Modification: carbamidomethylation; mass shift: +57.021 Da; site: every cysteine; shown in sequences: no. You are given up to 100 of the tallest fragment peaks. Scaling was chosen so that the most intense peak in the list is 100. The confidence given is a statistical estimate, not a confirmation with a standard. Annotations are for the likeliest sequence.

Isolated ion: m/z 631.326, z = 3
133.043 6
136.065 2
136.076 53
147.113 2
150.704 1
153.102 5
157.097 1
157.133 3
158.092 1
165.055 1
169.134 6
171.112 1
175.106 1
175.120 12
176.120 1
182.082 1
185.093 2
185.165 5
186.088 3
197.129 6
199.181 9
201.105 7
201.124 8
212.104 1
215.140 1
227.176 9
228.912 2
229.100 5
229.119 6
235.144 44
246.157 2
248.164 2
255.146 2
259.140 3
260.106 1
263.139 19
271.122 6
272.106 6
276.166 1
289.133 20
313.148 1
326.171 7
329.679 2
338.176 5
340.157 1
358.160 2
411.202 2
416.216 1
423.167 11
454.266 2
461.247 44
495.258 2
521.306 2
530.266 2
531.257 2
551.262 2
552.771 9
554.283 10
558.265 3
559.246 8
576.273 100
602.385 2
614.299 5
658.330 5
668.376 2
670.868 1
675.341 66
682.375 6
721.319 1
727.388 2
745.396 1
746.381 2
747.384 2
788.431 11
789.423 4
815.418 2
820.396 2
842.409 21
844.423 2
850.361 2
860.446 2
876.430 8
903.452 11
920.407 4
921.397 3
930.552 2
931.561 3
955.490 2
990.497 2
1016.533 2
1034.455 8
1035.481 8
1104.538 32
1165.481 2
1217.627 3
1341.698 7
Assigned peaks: 175.120 = y1 +R, 276.166 = y2 +T, 461.247 = y4 +GQ, 576.273 = y5 +N[+0.9840], 675.341 = y6 +V, 338.176 = y6++, 788.431 = y7 +I, 903.452 = y8 +D, 1016.533 = y9 +L, 1341.698 = y12 +PVE, 815.418 = y14++ +CK, 263.139 = b2 +YV, 423.167 = b3 +C, 551.262 = b4 +K, 747.384 = b6 +PV, 876.430 = b7 +E, 495.258 = b8++ +L, 1104.538 = b9 +D, 552.771 = b9++, 1217.627 = b10 +I, 158.092 = y1-NH3, 259.140 = y2-NH3, 558.265 = y5-H2O, 559.246 = y5-NH3, 235.144 = a2, 169.134 = int. PV-CO, 186.088 = int. GQ, 197.129 = int. PV, 201.124 = int. VE-CO, 229.119 = int. VE, 260.106 = int. VC, 289.133 = int. CK, 326.171 = int. PVE, 358.160 = int. ELD, 454.266 = int. KPVE, 554.283 = int. PVELD, 133.043 = imm(C(cam)), 136.076 = imm(Y)
Best hit: YVCKPVELDIVN[+0.9840]GQTR (0.99)
Modifications: deamidation on N12 | Intensity explained: 74% | Backbone bonds with an ion: 12 of 15 | Species: Caulobacter vibrioides | Precursor neutral mass: 1890.956 Da

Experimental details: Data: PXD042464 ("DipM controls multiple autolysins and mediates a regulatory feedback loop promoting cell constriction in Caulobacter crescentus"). This sample is of Caulobacter vibrioides origin. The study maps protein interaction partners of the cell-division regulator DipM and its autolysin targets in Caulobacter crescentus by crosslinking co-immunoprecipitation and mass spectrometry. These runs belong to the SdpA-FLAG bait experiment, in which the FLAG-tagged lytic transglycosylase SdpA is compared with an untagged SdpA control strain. Conditions of this sample: strain: NA1000 derivative; material: cells; extract: anti-FLAG co-immunoprecipitation after formaldehyde crosslinking. The protein sample was treated with trypsin for digestion. The fragmentation method was HCD, and the measurements were made on Q Exactive Plus.